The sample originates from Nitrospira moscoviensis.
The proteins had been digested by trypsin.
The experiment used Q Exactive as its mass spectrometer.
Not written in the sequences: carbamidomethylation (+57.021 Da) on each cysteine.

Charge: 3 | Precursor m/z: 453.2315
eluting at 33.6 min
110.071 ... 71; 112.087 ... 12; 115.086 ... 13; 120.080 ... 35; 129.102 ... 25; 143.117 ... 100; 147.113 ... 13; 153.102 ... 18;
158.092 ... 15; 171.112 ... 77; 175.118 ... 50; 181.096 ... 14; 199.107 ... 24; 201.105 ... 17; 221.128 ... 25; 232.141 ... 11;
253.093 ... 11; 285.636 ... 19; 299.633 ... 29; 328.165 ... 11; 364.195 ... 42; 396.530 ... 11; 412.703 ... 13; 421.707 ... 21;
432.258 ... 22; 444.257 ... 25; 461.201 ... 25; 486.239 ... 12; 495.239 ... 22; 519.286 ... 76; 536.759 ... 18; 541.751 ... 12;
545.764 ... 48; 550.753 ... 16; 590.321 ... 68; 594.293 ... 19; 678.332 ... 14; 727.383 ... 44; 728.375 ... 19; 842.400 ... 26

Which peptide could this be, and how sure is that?
VAPTFDHASSLGR
Reliability: almost certain
Other possibilities: none

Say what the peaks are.
110.071 [imm(H)], 112.087 [imm(R-NH3)], 120.080 [imm(F)], 143.117 [a2], 153.102 [b2-H2O], 158.092 [y1-NH3], 171.112 [b2], 175.118 [y1], 181.096 [internal-PT-H2O], 199.107 [internal-PT], 232.141 [y2], 253.093 [internal-DH], 364.195 [y7++], 396.530 [y11+++], 412.703 [y8-H2O++], 421.707 [y8++], 432.258 [y4], 461.201 [internal-PTFD], 486.239 [y9-H2O++], 495.239 [y9++], 519.286 [y5], 536.759 [y10-H2O++], 545.764 [y10++], 590.321 [y6], 594.293 [y11++], 727.383 [y7], 842.400 [y8]